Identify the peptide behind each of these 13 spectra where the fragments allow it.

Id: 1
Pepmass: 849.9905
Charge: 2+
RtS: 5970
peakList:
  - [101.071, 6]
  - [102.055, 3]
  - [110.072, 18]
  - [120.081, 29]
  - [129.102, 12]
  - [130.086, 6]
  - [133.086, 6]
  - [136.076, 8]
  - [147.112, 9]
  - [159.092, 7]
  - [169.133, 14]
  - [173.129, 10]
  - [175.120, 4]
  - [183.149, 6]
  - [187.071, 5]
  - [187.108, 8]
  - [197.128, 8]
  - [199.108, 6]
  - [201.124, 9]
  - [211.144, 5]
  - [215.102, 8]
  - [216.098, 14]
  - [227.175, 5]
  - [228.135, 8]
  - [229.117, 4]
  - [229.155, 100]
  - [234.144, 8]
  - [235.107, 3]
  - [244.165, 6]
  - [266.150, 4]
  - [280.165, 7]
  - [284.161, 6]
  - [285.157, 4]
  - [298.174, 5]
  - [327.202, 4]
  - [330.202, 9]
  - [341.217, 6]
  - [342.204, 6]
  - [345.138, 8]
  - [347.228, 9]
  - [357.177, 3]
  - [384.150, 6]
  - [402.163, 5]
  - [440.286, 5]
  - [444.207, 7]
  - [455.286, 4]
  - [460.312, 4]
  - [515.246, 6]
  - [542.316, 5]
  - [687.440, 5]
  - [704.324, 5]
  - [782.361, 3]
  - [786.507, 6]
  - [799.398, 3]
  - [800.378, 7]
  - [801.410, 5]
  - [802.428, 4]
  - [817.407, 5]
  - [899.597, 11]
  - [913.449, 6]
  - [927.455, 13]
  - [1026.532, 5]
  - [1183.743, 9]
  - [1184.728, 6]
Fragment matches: y1 (147.11) | y2 (234.14) | y3 (347.23) | y4 (460.31) | y6 (687.44) | y7 (786.51) | y8 (899.60) | y11 (1184.73) | b2 (187.07) | b4 (402.16) | b5 (515.25) | b8 (800.38) | y1-H2O (129.10) | y1-NH3 (130.09) | y3-NH3 (330.20) | b4-H2O (384.15) | b8-H2O (782.36) | int. NLG (285.16) | int. LVN (327.20) | int. NLI (341.22) | int. N[+0.9840]IL (342.20) | int. ILVN (440.29) | int. DTNL (444.21)
Peptide candidates:
* ADTNLGN[+0.9840]ILVNLILSK, 0.50
* ADTNLGNILVNLILSK as its M+1 isotope, 0.40
The 1 Da shift has two readings: isotope or deamidation.
Protein: Nuclear pore complex protein Nup50 (Nup50, Q7K0D8)
Residues: 499-514
Protein's organism: Drosophila melanogaster

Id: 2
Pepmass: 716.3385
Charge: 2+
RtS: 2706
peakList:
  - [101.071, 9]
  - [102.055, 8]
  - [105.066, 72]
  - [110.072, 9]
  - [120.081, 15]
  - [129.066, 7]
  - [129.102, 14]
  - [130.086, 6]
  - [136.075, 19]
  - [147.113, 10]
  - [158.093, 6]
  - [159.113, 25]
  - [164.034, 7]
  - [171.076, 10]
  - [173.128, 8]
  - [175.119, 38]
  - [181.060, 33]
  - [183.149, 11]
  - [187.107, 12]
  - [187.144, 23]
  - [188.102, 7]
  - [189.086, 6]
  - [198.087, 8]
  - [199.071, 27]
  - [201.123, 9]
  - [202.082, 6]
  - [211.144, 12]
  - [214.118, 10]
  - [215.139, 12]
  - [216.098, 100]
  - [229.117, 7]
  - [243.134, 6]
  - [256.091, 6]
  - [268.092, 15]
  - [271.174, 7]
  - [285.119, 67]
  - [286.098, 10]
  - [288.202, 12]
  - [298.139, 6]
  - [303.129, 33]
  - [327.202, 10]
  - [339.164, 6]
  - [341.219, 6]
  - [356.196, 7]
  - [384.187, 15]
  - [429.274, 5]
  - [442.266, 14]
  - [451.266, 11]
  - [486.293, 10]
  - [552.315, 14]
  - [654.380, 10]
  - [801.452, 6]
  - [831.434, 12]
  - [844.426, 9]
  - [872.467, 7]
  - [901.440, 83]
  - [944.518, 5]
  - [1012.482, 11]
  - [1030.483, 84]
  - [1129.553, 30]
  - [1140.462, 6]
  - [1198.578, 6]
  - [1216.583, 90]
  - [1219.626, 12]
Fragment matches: y1 (175.12) | y2 (288.20) | y3 (451.27) | y4 (552.32) | y6 (844.43) | y7 (901.44) | y8 (1030.48) | y9 (1129.55) | y10 (1216.58) | b2 (216.10) | b3 (303.13) | y1-NH3 (158.09) | y2-NH3 (271.17) | y10-H2O (1198.58) | b2-H2O (198.09) | b2-NH3 (199.07) | b3-H2O (285.12) | b4-H2O (384.19) | a2 (188.10) | int. SV-CO (159.11) | int. SV (187.11) | int. VE-CO (201.12) | int. VE (229.12) | immonium Q (101.07) | immonium E (102.06) | immonium Y (136.08)
Peptide candidates:
* SQSVEGEYTYLR, 0.99
Explained intensity: 62%
Bonds covered: 9 of 11
Protein: FACT complex subunit spt16 (dre4, Q8IRG6)
Residues: 564-575
Protein's organism: Drosophila melanogaster
Residues the ladder does not order: S1-Q2, E7-Y8

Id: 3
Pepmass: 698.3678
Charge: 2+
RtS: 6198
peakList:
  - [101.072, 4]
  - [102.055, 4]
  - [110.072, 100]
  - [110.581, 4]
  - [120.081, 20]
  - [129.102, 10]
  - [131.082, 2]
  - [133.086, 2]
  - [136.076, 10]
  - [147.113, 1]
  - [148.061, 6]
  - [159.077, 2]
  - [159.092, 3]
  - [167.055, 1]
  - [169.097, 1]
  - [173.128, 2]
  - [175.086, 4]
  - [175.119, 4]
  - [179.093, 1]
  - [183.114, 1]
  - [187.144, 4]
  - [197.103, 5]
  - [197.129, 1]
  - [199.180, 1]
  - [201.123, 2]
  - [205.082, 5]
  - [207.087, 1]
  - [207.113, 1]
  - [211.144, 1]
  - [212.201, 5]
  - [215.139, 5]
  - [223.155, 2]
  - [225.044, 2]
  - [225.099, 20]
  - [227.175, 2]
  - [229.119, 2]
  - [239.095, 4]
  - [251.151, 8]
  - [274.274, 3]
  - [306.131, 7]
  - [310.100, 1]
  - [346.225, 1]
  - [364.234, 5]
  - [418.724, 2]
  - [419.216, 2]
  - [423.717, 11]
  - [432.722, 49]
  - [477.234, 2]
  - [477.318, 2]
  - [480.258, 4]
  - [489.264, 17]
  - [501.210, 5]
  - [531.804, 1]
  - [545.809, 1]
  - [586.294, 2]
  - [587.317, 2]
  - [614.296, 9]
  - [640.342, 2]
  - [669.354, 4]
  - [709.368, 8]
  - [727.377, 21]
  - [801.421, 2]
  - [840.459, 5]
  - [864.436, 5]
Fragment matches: y1 (148.06) | y2 (205.08) | y3 (306.13) | y4 (419.22) | y6 (669.35) | b2 (225.10) | b4 (501.21) | b5 (614.30) | b6 (727.38) | b7 (864.44) | b7++ (432.72) | b8++ (489.26) | b9++ (545.81) | b2-H2O (207.09) | b6-H2O (709.37) | b7-H2O++ (423.72) | b8-H2O++ (480.26) | a2 (197.10) | int. TG-CO (131.08) | int. TG (159.08) | int. LT-CO (187.14) | int. LT-H2O (197.13) | int. II-CO (199.18) | int. LT (215.14) | int. IH-CO (223.16) | int. II (227.18) | int. IH (251.15) | int. IIH (364.23) | int. SFEI (477.23) | int. IIHL (477.32) | immonium E (102.06) | immonium H (110.07) | immonium F (120.08)
Peptide candidates:
* HSFEIIHLLTGE, 0.99
Explained intensity: 79%
Bonds covered: 9 of 11
Protein: Small ribosomal subunit protein uS7A (RpS5a, Q24186)
Residues: 119-130
Protein's organism: Drosophila melanogaster
Residues the ladder does not order: H1-S2, F3-E4

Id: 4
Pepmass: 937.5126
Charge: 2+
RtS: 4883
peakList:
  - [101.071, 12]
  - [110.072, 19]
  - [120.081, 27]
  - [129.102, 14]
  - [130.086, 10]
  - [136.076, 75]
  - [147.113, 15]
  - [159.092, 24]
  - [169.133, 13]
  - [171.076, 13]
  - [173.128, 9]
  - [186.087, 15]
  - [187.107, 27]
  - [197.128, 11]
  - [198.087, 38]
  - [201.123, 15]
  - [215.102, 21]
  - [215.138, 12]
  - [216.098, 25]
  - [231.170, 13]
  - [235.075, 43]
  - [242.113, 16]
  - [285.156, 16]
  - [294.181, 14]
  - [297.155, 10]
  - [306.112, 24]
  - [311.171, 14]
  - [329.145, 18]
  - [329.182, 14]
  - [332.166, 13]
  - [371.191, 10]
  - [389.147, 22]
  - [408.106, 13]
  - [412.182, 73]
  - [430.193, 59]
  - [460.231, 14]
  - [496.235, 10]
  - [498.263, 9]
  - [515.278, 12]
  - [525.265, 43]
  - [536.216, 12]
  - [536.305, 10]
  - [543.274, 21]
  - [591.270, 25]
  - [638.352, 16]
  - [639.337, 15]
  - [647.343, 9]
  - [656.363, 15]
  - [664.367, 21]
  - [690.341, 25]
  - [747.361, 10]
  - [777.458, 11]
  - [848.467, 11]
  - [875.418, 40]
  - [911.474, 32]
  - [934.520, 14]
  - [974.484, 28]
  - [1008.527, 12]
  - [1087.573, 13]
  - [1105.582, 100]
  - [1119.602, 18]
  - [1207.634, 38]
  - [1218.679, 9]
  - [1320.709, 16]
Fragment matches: y2 (231.17) | y9 (911.47) | y10 (1008.53) | y11 (1105.58) | b2 (215.10) | b3 (329.15) | b4 (430.19) | b5 (543.27) | b6 (656.36) | b4-H2O (412.18) | b5-H2O (525.27) | b6-H2O (638.35) | b6-NH3 (639.34) | a2 (187.11) | a5 (515.28) | int. VGQ (285.16) | int. NTI-H2O (311.17) | int. NTI (329.18) | int. PPHGA (460.23) | int. PPHGAM (591.27) | immonium Q (101.07) | immonium H (110.07)
Peptide candidates:
* DVNTILLPPHGAMVGQVL, 0.99
Explained intensity: 43%
Bonds covered: 9 of 17
Residues the ladder does not order: D1-V2, H10-Q16, V17-L18

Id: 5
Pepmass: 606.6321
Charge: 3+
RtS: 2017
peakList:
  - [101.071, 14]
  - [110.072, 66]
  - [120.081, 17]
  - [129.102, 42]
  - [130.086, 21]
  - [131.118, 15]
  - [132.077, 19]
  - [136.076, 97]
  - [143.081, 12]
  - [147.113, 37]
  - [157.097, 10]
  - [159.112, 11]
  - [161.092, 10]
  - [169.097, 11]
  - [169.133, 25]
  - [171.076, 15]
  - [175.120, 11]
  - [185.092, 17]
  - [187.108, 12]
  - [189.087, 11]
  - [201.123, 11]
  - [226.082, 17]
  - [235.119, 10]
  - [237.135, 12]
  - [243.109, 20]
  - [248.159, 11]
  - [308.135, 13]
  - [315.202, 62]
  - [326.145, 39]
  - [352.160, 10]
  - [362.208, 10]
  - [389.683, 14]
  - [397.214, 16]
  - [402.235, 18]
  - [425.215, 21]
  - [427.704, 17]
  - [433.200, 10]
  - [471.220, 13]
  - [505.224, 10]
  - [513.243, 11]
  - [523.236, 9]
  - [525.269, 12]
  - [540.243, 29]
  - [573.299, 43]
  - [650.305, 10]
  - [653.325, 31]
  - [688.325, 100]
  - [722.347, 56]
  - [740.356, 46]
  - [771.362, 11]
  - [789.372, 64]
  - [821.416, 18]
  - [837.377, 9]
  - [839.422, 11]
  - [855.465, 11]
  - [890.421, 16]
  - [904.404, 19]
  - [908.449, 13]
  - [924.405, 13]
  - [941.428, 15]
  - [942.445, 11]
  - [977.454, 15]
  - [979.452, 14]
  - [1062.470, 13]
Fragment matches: y1 (147.11) | y3 (315.20) | y4 (402.24) | y6 (573.30) | y7 (688.33) | y8 (789.37) | y9 (890.42) | y10 (977.45) | b2 (189.09) | b3 (326.15) | b4 (425.22) | b5 (540.24) | b6 (653.33) | b7 (740.36) | b8 (839.42) | y1-H2O (129.10) | y1-NH3 (130.09) | y2-NH3 (201.12) | y8-H2O (771.36) | b2-H2O (171.08) | b3-H2O (308.14) | b7-H2O (722.35) | b8-H2O (821.42) | b9-H2O (908.45) | a2 (161.09) | int. SP-CO (157.10) | int. SV-CO (159.11) | int. PA (169.10) | int. SP (185.09) | int. SV (187.11) | int. HV (237.14) | int. HVD (352.16) | immonium H (110.07)
Peptide candidates:
* TSHVDLSVSTTN[+0.9840]GNSPAK as its M+2 isotope, 0.90
Explained intensity: 64%
Bonds covered: 14 of 17
Protein: Zinc finger protein indra (indra, Q8IRH5)
Residues: 586-603
Protein's organism: Drosophila melanogaster
Residues the ladder does not order: T1-S2, G13-N14, P16-A17

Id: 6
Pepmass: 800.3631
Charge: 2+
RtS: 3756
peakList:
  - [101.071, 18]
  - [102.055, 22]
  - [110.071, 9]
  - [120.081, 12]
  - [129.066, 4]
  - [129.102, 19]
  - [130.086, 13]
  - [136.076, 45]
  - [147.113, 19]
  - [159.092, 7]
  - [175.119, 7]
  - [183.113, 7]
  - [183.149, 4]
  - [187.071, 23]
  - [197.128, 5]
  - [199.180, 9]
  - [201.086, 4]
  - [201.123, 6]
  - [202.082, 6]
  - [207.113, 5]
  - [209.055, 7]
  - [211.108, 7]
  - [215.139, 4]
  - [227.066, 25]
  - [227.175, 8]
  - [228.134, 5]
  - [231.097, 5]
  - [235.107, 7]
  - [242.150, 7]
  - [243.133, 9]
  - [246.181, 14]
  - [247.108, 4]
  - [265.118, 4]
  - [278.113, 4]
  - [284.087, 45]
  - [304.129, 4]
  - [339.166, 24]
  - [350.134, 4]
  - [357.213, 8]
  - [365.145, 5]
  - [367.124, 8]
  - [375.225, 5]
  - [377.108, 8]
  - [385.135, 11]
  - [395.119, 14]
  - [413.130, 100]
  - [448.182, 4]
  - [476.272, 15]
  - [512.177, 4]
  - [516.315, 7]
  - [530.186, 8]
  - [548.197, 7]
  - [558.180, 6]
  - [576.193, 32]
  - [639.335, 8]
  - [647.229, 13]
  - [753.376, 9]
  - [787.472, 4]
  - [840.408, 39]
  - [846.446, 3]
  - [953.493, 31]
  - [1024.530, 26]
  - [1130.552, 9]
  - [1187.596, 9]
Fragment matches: y1 (147.11) | y2 (246.18) | y3 (375.23) | y4 (476.27) | y5 (639.34) | y6 (753.38) | y7 (840.41) | y8 (953.49) | y9 (1024.53) | y10 (1187.60) | b2 (227.07) | b3 (284.09) | b4 (413.13) | b5 (576.19) | b6 (647.23) | y1-H2O (129.10) | y1-NH3 (130.09) | y3-H2O (357.21) | b2-H2O (209.06) | b4-H2O (395.12) | b5-H2O (558.18) | a1 (102.06) | a4 (385.14) | a5 (548.20) | int. LS-H2O (183.11) | int. GE (187.07) | int. LS (201.12) | int. SN (202.08) | int. YA-CO (207.11) | int. TE (231.10) | int. YA (235.11) | int. YT-H2O (247.11) | int. YT (265.12) | int. NY (278.11) | int. GEY (350.13) | int. SNY (365.15) | immonium Y (136.08)
Peptide candidates:
* EN[-17.0265]GEYALSNYTEVK, 0.75

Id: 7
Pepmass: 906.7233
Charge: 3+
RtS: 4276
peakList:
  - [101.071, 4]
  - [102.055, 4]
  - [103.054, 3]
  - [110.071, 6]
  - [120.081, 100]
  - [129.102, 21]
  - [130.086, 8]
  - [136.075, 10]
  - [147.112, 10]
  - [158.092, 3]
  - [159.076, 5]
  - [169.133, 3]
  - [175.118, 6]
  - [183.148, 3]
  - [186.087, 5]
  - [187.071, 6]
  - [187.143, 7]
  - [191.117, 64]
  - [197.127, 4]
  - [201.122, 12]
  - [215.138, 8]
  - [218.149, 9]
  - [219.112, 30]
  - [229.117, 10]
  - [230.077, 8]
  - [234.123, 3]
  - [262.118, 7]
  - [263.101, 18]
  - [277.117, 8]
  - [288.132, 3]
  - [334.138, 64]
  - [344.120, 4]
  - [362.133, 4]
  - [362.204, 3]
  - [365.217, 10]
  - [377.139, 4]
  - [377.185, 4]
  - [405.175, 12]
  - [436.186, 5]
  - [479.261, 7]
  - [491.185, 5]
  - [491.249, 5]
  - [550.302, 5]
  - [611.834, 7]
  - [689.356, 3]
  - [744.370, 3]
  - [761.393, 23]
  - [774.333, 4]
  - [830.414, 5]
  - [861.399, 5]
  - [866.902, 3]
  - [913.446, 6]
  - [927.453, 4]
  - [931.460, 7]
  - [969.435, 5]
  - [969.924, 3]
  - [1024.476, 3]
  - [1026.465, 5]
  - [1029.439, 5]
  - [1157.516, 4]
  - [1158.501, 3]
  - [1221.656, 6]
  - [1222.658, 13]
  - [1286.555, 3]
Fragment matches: y1 (147.11) | y2 (218.15) | y3 (365.22) | y4 (479.26) | y5 (550.30) | y7 (761.39) | y9 (1029.44) | y10 (1157.52) | y16++ (969.44) | b2 (219.11) | b3 (334.14) | b4 (405.18) | y1-H2O (129.10) | y1-NH3 (130.09) | y2-NH3 (201.12) | y7-NH3 (744.37) | y8-H3PO4 (830.41) | y9-H3PO4 (931.46) | a2 (191.12) | int. NA-CO (158.09) | int. DA-CO (159.08) | int. NA (186.09) | int. DA (187.07) | int. ND (230.08) | int. FN-CO (234.12) | int. FN (262.12) | int. FD (263.10) | int. FE (277.12) | int. NDN (344.12) | int. FNDN (491.19) | immonium Q (101.07) | immonium E (102.06) | immonium F (120.08)
Peptide candidates:
* AFDAFNDNFEDQFKTS[+79.9663]PNANFAK, 0.95
Explained intensity: 76%
Bonds covered: 12 of 22
Protein: Epidermal growth factor receptor pathway substrate clone 15, isoform A (Eps-15, Q9W111)
Residues: 1162-1184
Protein's organism: Drosophila melanogaster
Residues the ladder does not order: A1-F2, F5-D7, N8-F13, T15-S16, P17-N18

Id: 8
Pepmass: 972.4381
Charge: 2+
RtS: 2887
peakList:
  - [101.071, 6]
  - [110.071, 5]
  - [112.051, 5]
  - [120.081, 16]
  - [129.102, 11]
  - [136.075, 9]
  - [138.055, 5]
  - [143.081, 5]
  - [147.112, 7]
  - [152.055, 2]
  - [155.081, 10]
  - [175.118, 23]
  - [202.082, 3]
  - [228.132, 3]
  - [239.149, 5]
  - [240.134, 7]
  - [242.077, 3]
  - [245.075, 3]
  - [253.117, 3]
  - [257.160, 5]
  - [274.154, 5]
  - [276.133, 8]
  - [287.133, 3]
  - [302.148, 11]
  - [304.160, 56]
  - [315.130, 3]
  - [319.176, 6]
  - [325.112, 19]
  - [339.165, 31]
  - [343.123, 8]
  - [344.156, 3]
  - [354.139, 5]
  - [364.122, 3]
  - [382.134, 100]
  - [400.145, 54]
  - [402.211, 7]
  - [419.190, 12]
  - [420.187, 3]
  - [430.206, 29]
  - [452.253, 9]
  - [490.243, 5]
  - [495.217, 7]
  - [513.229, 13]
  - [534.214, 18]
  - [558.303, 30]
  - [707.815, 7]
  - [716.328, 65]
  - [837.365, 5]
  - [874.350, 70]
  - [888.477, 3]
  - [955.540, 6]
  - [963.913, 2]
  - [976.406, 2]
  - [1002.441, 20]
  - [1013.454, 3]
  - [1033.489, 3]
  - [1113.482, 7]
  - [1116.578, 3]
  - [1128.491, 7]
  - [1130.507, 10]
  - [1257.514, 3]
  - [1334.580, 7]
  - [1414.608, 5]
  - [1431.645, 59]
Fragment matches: y1 (175.12) | y2 (304.16) | y3 (419.19) | y4 (534.21) | y7 (874.35) | y8 (1002.44) | y9 (1130.51) | y11 (1334.58) | y12 (1431.65) | y12++ (716.33) | b3 (242.08) | b4 (343.12) | b5 (400.15) | b6 (513.23) | y2-NH3 (287.13) | y9-NH3 (1113.48) | y12-NH3 (1414.61) | y12-NH3++ (707.82) | b4-H2O (325.11) | b5-H2O (382.13) | b6-H2O (495.22) | a4 (315.13) | prec-NH3++ (963.91) | int. PG (155.08) | int. DE (245.08) | int. QK (257.16) | int. FQ (276.13) | int. PGF (302.15) | int. PGFQ (430.21) | int. PGFQK (558.30) | immonium Q (101.07) | immonium F (120.08)
Peptide candidates:
* SN[-17.0265]GTGLPGFQKPQDDDER, 0.60

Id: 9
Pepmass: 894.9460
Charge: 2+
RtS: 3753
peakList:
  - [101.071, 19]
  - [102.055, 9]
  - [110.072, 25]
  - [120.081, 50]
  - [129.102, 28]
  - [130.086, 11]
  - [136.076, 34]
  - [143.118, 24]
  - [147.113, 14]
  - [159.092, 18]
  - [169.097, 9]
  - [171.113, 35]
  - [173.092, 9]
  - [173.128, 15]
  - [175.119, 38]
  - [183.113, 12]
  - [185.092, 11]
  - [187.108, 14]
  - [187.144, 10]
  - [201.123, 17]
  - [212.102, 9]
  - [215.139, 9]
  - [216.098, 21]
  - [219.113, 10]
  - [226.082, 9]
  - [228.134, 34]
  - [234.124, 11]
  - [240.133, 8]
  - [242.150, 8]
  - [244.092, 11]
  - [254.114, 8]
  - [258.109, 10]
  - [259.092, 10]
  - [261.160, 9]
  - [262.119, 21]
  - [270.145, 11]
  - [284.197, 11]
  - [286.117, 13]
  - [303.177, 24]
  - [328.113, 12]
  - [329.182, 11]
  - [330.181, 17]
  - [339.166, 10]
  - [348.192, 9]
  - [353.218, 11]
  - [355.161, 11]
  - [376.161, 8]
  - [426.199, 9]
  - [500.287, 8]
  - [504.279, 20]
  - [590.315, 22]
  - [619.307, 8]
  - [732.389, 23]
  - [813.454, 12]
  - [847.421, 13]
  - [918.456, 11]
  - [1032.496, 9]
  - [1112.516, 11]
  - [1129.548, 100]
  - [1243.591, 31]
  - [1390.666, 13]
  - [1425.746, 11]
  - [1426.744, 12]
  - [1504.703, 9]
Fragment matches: y1 (175.12) | y4 (504.28) | y5 (619.31) | y6 (732.39) | y7 (847.42) | y8 (918.46) | y9 (1032.50) | y10 (1129.55) | y11 (1243.59) | y12 (1390.67) | y13 (1504.70) | b2 (171.11) | b3 (284.20) | y10-NH3 (1112.52) | a2 (143.12) | int. NFN (376.16) | immonium E (102.06) | immonium F (120.08)
Peptide candidates:
* AVINFNPNADLDETVR as its M+1 isotope, 0.80
* AVIN[+0.9840]FNPNADLDETVR, 0.05
The 1 Da shift has two readings: isotope or deamidation.
Protein: Histone-lysine N-methyltransferase eggless (egg, Q32KD2)
Residues: 1149-1164
Protein's organism: Drosophila melanogaster

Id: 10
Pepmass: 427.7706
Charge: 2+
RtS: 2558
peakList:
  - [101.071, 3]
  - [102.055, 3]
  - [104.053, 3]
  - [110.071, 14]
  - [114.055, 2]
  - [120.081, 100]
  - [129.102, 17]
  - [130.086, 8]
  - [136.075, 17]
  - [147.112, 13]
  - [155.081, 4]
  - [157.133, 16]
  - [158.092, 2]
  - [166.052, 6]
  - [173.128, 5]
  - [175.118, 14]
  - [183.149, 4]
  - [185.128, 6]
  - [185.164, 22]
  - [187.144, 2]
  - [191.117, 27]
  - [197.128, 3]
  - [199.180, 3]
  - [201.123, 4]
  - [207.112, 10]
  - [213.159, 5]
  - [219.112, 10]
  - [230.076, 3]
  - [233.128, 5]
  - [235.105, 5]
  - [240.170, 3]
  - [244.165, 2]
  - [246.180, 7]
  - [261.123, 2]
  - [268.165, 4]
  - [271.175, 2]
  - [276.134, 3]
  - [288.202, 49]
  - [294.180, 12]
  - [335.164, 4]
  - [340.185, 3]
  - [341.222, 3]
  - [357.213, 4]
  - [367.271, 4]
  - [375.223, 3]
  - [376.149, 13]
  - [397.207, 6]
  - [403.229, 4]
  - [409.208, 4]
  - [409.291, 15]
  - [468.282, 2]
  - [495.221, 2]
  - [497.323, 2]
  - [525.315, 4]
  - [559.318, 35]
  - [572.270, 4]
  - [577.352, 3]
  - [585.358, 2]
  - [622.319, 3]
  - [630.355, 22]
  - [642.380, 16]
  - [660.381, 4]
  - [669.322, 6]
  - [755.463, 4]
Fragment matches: y1 (147.11) | y2 (246.18) | y3 (375.22) | y5 (585.36) | y6 (642.38) | y7 (755.46) | b2 (213.16) | y1-H2O (129.10) | y1-NH3 (130.09) | y3-H2O (357.21) | a2 (185.16) | immonium E (102.06)
Peptide candidates:
* VLGPIEVK, 0.90
Explained intensity: 18%
Bonds covered: 6 of 7
Protein: GM01970p (Rrp46, Q95TW1)
Residues: 44-51
Protein's organism: Drosophila melanogaster
Residues the ladder does not order: P4-I5

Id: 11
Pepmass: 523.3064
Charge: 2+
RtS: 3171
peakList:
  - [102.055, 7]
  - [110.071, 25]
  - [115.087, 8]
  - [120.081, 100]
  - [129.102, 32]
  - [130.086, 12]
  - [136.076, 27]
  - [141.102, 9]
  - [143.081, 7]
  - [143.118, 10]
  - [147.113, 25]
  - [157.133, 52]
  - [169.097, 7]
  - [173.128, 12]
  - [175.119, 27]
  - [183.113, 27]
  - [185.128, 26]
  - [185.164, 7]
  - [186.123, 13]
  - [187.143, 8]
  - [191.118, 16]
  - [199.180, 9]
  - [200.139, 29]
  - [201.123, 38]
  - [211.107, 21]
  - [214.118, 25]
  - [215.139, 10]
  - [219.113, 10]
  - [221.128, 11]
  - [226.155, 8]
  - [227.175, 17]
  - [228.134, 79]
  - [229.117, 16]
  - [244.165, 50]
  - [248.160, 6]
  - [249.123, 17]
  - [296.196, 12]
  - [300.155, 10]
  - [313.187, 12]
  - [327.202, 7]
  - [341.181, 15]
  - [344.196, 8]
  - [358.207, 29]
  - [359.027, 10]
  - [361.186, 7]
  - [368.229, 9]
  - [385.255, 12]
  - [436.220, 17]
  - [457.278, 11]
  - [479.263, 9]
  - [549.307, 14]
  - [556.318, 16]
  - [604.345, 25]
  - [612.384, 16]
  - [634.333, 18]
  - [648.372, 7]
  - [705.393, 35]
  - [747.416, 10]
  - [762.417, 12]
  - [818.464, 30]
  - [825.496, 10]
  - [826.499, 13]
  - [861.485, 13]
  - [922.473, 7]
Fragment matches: y1 (147.11) | y2 (244.17) | y3 (358.21) | y4 (457.28) | y5 (604.35) | y6 (705.39) | b2 (228.13) | y1-H2O (129.10) | y1-NH3 (130.09) | y2-H2O (226.16) | y3-NH3 (341.18) | y6-H2O++ (344.20) | b2-NH3 (211.11) | a2 (200.14) | int. FVN (361.19) | immonium F (120.08)
Peptide candidates:
* LNITFVNPK, 0.90
Explained intensity: 41%
Bonds covered: 7 of 8
Residues the ladder does not order: L1-N2

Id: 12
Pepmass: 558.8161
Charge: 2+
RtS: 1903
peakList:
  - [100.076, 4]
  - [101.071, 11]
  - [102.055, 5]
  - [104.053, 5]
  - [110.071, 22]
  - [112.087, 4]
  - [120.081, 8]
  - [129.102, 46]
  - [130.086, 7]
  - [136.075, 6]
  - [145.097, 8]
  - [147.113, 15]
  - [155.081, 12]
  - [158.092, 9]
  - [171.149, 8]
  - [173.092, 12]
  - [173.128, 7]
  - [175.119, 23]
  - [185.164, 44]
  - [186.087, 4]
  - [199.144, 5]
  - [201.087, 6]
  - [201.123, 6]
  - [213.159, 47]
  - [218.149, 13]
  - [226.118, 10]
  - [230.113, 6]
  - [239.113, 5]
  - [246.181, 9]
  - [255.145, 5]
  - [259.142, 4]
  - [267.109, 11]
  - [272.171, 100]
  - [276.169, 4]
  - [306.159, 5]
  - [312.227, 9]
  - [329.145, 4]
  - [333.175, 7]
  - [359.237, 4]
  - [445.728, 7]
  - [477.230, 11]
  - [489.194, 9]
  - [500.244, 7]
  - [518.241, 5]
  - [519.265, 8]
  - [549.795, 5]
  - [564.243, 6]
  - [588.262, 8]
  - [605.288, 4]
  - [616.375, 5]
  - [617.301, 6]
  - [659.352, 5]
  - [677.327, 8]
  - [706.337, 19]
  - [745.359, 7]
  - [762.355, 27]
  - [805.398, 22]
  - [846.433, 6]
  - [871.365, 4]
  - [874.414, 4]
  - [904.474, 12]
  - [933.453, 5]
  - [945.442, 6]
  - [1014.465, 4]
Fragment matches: y1 (175.12) | y2 (276.17) | y5 (616.38) | y7 (846.43) | b4 (500.24) | y1-NH3 (158.09) | y2-NH3 (259.14) | prec-NH3++ (549.80) | immonium Q (101.07) | immonium R-NH3 (112.09)
Peptide candidates:
* IRDDLQVTR as its M+1 isotope, 0.50

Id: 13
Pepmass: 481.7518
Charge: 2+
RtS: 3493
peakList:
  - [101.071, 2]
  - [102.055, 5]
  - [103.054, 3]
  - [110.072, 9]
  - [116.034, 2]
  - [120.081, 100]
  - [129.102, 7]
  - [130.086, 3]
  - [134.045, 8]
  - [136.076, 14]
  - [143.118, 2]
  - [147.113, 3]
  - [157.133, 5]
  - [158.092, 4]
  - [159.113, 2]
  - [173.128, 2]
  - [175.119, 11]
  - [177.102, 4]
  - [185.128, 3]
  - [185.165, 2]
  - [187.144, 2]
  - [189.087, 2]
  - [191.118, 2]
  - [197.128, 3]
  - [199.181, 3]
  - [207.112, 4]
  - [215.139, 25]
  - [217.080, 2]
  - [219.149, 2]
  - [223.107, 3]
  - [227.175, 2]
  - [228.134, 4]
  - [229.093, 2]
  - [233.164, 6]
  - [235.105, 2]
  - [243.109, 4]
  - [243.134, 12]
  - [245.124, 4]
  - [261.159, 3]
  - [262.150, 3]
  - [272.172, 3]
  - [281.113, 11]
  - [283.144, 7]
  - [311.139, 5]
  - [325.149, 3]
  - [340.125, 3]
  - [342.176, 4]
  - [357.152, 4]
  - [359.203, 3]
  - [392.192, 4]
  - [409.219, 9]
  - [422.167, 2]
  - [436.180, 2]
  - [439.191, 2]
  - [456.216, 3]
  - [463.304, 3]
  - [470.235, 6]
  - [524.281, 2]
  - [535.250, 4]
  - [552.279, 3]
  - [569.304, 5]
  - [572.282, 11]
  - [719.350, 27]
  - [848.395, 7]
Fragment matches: y1 (134.05) | y2 (281.11) | b2 (228.13) | b3 (342.18) | b4 (470.24) | b5 (569.30) | y1-H2O (116.03) | b3-NH3 (325.15) | b5-NH3 (552.28) | int. NNQ (357.15) | int. NNQV (456.22) | immonium Q (101.07) | immonium F (120.08)
Peptide candidates:
* LNNQVLFD, 0.85
Explained intensity: 37%
Bonds covered: 6 of 7
Protein: Small ribosomal subunit protein eS25 (RpS25, P48588)
Residues: 43-50
Protein's organism: Drosophila melanogaster
Residues the ladder does not order: L1-N2

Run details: Sample from Drosophila melanogaster. Proteolysis was carried out with trypsin. How were the spectra acquired? On Q Exactive, using HCD.